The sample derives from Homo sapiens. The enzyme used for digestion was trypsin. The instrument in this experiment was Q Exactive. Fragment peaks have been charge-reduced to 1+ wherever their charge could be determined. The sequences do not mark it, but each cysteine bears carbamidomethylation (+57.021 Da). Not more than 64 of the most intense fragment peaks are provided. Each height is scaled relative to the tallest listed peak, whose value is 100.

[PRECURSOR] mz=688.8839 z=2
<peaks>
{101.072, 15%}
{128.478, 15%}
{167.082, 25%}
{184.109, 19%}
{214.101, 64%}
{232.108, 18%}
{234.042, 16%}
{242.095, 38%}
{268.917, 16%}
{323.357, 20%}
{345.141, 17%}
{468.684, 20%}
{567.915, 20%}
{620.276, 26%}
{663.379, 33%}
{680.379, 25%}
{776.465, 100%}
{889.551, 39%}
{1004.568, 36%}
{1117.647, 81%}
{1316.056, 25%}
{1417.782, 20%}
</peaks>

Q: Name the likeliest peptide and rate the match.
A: {"QMLDILEVFLR": "99%"}

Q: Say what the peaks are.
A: 101.072 a1+; 232.108 a2+; 242.095 b2-H2O+; 663.379 y5+; 680.379 precursor-NH3++; 776.465 y6+; 889.551 y7+; 1004.568 y8+; 1117.647 y9+